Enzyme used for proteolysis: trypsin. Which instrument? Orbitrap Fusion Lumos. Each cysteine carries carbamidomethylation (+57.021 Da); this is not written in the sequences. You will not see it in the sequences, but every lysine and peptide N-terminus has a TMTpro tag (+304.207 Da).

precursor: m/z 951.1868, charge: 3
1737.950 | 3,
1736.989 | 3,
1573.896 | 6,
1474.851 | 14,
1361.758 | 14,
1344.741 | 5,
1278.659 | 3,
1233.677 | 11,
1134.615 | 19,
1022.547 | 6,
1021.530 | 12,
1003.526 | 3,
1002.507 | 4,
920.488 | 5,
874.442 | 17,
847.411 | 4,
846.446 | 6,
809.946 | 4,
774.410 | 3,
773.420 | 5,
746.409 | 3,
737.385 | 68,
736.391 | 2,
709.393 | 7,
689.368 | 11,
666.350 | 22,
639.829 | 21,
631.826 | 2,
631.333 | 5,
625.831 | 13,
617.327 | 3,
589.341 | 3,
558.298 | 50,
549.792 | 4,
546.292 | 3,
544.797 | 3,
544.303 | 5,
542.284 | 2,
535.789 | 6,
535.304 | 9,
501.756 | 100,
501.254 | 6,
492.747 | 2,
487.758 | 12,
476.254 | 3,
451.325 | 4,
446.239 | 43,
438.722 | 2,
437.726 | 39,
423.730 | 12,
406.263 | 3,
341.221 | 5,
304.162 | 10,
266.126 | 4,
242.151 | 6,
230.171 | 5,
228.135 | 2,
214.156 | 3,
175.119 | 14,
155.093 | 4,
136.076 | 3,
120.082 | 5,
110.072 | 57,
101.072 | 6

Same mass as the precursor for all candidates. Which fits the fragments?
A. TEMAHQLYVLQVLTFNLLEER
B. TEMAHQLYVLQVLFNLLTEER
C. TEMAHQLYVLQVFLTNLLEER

A fits best. Matched b and y fragment ions: 25 for A, 22 for B and 23 for C.

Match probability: 99%
Assigned peaks: [(175.119, "y1"), (304.162, "y2"), (546.292, "y4"), (773.420, "y6"), (920.488, "y7"), (1021.530, "y8"), (1134.615, "y9"), (1233.677, "y10"), (1361.758, "y11"), (1474.851, "y12"), (1573.896, "y13"), (1736.989, "y14"), (406.263, "b1"), (535.304, "b2"), (666.350, "b3"), (737.385, "b4"), (874.442, "b5"), (437.726, "b5(2+)"), (1002.507, "b6"), (501.756, "b6(2+)"), (558.298, "b7(2+)"), (1278.659, "b8"), (639.829, "b8(2+)"), (689.368, "b9(2+)"), (809.946, "b11(2+)"), (1003.526, "y8-H2O"), (1344.741, "y11-NH3"), (492.747, "b6-H2O(2+)"), (549.792, "b7-NH3(2+)"), (709.393, "a4"), (846.446, "a5"), (214.156, "int(QL-CO)"), (228.135, "int(QV)"), (242.151, "int(QL)"), (266.126, "int(HQ)"), (341.221, "int(VLQ)"), (476.254, "int(LTFN)"), (101.072, "immonium Q"), (110.072, "immonium H"), (120.082, "immonium F"), (136.076, "immonium Y")]